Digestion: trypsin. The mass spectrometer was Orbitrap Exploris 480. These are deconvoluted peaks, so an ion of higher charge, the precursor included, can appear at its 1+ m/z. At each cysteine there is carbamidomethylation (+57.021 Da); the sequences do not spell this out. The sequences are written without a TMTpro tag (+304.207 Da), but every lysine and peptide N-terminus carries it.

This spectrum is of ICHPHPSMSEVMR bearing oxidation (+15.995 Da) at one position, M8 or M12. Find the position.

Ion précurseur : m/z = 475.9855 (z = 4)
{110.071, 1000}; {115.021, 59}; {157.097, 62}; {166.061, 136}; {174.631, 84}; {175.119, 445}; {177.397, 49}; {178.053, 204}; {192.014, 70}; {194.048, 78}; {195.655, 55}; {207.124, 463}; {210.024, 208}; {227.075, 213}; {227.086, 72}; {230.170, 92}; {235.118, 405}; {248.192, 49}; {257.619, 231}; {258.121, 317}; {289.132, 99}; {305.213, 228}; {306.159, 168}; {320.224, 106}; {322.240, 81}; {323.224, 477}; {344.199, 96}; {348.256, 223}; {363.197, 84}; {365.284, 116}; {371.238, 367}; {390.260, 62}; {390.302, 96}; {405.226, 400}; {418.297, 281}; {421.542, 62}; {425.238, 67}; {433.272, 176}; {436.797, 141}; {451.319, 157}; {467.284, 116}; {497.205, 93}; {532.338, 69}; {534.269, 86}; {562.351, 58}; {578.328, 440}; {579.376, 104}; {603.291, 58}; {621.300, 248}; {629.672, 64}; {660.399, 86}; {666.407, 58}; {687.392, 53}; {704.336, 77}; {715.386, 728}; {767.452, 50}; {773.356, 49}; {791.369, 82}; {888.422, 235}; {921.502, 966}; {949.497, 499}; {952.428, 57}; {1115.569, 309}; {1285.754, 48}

The modified residue is M8: ICHPHPSM(+15.99)SEVMR. Evidence: y2 at 306.159, y3 at 405.226 and y5 at 621.300. Fits M8. Does not fit M12.

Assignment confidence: confident
What each peak is: imm. H = 110.071 | a5 = 921.502 | b3 = 715.386 | b5 = 949.497 | HP-28 internal = 207.124 | y1 = 175.119 | b2 = 578.328 | HP internal = 235.118 | y3 = 405.226 | b7-18 = 1115.569 | b1 = 418.297 | y5 = 621.300 | y8-64 = 888.422 | intact tag = 305.213 | y2 = 306.159 | y2-17 = 289.132 | a1 = 390.302 | y4 = 534.269 | y7-64 = 791.369 | y6-64 = 704.336 | y5-18 = 603.291 | y8 = 952.428 | a3 = 687.392